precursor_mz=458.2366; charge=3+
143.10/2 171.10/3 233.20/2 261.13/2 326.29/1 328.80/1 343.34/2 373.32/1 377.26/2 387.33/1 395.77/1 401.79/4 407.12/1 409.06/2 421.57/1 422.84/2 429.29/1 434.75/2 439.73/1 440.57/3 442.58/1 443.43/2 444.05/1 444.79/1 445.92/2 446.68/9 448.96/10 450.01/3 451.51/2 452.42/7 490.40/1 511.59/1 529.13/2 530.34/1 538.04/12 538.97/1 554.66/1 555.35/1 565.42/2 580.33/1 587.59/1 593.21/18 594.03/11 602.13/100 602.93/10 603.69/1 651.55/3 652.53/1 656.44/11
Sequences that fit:
1. AVQEEDKLSPEK (confidence 90%)
Theoretical neutral mass: 1371.6882 Da
Precursor mass error: -0.1 ppm
Share of listed intensity explained: 59%
Precursor neutral mass: 1371.688 Da
Fragment assignments: [(409.06, "y7++"), (538.04, "y9++"), (602.13, "y10++"), (401.79, "y10+++"), (651.55, "y11++"), (434.75, "y11+++"), (171.10, "b2"), (593.21, "y10-H2O++ or y10-NH3++"), (452.42, "parent-H2O+++")]

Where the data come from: Taxon: Selaginella moellendorffii. Sample conditions: run type: fraction series; material: green tissue; extract: native protein extract, size exclusion chromatography; fraction: SEC fraction 06. The protease here was trypsin. Data were collected on Orbitrap Fusion Lumos. MS2 resolution: low (0.5 m/z tolerance).